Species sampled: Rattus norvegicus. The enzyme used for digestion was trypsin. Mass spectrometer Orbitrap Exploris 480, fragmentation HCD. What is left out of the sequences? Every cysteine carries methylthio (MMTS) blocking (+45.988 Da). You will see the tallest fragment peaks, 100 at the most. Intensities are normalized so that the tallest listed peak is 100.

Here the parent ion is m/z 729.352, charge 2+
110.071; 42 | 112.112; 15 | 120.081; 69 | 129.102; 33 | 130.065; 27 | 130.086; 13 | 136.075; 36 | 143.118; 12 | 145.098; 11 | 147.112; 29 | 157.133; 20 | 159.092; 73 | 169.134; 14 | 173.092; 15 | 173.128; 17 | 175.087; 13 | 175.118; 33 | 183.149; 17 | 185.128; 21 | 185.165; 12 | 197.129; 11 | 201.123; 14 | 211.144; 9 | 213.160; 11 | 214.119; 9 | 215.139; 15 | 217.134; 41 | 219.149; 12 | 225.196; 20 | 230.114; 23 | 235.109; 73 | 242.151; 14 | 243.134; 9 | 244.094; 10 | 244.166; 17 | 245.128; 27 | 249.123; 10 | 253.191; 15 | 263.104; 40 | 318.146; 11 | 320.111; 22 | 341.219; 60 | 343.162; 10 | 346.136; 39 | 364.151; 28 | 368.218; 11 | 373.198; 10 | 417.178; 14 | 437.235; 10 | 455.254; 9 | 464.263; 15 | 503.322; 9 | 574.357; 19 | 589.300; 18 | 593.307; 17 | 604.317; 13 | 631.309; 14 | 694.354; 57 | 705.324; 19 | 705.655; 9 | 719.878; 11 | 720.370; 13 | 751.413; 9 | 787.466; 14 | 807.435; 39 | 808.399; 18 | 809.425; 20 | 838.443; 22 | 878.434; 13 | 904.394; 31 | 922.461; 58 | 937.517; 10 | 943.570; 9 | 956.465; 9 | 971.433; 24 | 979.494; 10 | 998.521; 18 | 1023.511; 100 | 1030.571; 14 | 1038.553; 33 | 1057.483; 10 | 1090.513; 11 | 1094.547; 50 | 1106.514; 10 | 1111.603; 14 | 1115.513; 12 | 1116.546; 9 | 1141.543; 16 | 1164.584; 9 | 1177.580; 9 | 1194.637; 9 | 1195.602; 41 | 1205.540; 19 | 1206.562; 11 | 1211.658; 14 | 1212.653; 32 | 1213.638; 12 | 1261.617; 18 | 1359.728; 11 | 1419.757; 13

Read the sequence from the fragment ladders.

Taking the precursor at m/z 729.352 with its charge of 2+, we get a neutral mass of 1456.689 Da.

y fragments, read from the C-terminus, starting with one water and one proton (19.018):
y1 175.118: +156.100 = R
y? 464.263: +289.145 = residues left unassigned
y? 593.307: +129.044 = E
y? 694.354: +101.047 = T
y? 807.435: +113.081 = L/I
y? 922.461: +115.026 = D
y? 1023.511: +101.050 = T
y? 1094.547: +71.036 = A
y? 1195.602: +101.055 = T
Step from the last y ion to MH+: 262.09 = tentatively C(+45.99) + L/I, or D + F, or M + M, order unknown

b series, read from the N-terminus, starting from a proton (1.007):
b2 263.104: +262.097 = tentatively C(+45.99) + L/I, or D + F, or M + M, order unknown
b3 364.151: +101.047 = T

So far the sequence reads [gap 262.097]TATDLTE[gap 289.145]R, with masses in place of the unread parts. L is written for L/I.

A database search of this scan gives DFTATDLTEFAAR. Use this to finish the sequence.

262.097 Da is DF, whose residues add up to 262.095.
289.145 Da is FAA, whose residues add up to 289.143.
The whole peptide comes to 1456.683 Da, against 1456.689 measured.

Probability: 0.99
Matched peaks: y1 175.12; y4 464.26; y5 593.31; y6 694.35; y7 807.44; y8 922.46; y9 1023.51; y10 1094.55; y11 1195.60; b2 263.10; b3 364.15; y11-H2O 1177.58; y11-H2O²⁺ 589.30; b3-H2O 346.14; b4-H2O 417.18; a2 235.11; imm F 120.08